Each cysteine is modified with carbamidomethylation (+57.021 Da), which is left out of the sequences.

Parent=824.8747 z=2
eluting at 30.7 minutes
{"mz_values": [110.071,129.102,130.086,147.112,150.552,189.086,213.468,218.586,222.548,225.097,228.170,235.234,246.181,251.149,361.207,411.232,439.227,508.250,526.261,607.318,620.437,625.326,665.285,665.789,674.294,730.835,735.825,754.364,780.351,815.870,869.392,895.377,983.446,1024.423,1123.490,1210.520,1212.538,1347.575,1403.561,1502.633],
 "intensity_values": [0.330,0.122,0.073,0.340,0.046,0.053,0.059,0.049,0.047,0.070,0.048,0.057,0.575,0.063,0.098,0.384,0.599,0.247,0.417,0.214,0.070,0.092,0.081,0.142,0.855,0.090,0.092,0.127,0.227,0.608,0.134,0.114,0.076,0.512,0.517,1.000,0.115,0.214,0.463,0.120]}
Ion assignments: y1 147.112, y2 246.181, y3 361.207, y7 780.351, y8 895.377, y9 1024.423, y10 1123.490, y11 1210.520, y12 1347.575, y12++ 674.294, y13++ 730.835, b2 189.086, b4 439.227, b5 526.261, b6 625.326, b7 754.364, b8 869.392, b9 983.446, b13 1403.561, b14 1502.633, y1-H2O 129.102, y1-NH3 130.086, y2-H2O 228.170, y12-H2O++ 665.285, y12-NH3++ 665.789, b5-H2O 508.250, b6-H2O 607.318, a4 411.232, parent-H2O++ 815.870, int. HS 225.097, int. LH 251.149, immonium H 110.071
Rank 1: TSLHSVEDNSSMDVK, 99%
PTMs: none; Chemical formula: C66H109N19O28S; Share of listed intensity explained: 94%; Backbone bonds with an ion: 11 of 14; Protein match: Uncharacterized protein KIAA0825 (KIAA0825, Q8IV33); Neutral mass: 1647.735 Da; Residues whose order the peaks leave open: T1-S2, S10-M12

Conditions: The sample was taken from Homo sapiens. Enzyme used for proteolysis: trypsin. Tandem mass spectra were obtained by HCD.